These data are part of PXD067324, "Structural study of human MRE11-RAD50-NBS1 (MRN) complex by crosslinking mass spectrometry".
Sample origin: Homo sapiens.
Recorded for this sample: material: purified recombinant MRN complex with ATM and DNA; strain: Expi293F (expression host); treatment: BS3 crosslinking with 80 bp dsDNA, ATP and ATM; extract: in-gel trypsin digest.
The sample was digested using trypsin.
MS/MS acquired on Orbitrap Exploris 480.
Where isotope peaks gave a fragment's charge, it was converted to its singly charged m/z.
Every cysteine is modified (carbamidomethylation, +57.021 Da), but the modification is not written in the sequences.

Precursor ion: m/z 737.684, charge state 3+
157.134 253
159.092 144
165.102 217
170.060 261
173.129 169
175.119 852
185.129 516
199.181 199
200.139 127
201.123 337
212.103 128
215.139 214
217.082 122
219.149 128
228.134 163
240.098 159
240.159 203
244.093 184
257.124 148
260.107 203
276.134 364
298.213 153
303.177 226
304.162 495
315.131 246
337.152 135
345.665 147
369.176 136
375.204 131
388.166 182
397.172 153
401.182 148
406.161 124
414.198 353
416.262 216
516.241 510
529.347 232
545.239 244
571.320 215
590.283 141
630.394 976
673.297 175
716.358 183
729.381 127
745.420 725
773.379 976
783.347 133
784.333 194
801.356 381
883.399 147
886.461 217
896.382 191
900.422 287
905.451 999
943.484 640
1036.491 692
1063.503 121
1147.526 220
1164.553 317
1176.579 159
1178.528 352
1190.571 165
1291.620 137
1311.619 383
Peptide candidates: {"QDAVMQQVFQMCN[Deamidated]TLLQR": "99%"}
Modified residues: deamidation on N13; Chemical formula: C92H151N27O30S3; Share of listed intensity explained: 55%; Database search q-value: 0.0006; Protein: Serine-protein kinase ATM (ATM, Q13315); Protein positions: 2724-2741; Taxon: Homo sapiens; Order taken from the database: Q1-D2
Marked peaks: 175.119 (y1) | 303.177 (y2) | 416.262 (y3) | 529.347 (y4) | 630.394 (y5) | 745.420 (y6) | 905.451 (y7) | 1036.491 (y8) | 1164.553 (y9) | 1311.619 (y10) | 244.093 (b2) | 315.131 (b3) | 414.198 (b4) | 545.239 (b5) | 673.297 (b6) | 801.356 (b7) | 900.422 (b8) | 1147.526 (y9-NH3) | 397.172 (b4-NH3) | 783.347 (b7-H2O) | 784.333 (b7-NH3) | 883.399 (b8-NH3) | 200.139 (internal-QV-CO) | 215.139 (internal-TL) | 217.082 (internal-N[Deamidated]T) | 228.134 (internal-QV) | 257.124 (internal-QQ) | 260.107 (internal-MQ) | 276.134 (internal-FQ) | 375.204 (internal-QVF) | 388.166 (internal-MQQ)